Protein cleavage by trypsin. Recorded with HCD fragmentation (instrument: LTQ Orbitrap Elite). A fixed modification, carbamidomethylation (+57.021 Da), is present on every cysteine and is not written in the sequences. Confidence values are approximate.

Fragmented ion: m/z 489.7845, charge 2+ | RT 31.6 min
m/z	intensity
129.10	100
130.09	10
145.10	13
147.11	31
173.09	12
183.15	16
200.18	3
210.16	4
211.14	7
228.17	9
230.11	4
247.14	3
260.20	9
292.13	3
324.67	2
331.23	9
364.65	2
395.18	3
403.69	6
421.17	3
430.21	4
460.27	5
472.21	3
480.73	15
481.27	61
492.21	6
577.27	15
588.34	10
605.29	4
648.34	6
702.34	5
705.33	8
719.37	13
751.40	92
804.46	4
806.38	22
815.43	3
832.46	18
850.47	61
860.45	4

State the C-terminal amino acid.
Lysine, i.e. K.

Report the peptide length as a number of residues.
8 amino acid residues.

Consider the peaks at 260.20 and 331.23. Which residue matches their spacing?
A gap of 71.03 fits alanine (A), residue mass 71.04.

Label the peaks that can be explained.
y1 = 147.11; y2 = 260.20; y3 = 331.23; y4 = 460.27; y5 = 588.34; y6 = 751.40; y7 = 850.47; b2 = 228.17; b5 = 648.34; b5^2 = 324.67; b6 = 719.37; b7 = 832.46; y1-H2O = 129.10; y1-NH3 = 130.09; b2-H2O = 210.16; b2-NH3 = 211.14; b6-NH3 = 702.34; b7-NH3 = 815.43; a2 = 200.18; a7 = 804.46; parent-NH3^2 = 481.27; int YQ = 292.13; int YQE = 421.17; int YQEA = 492.21

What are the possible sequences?
KVYQEALK
Certainty: very strong, 99%

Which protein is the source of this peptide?
Pre-mRNA-splicing factor cwf4 (cwf4, P87312), residues 384 to 391.

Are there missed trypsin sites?
n = 1; after K1.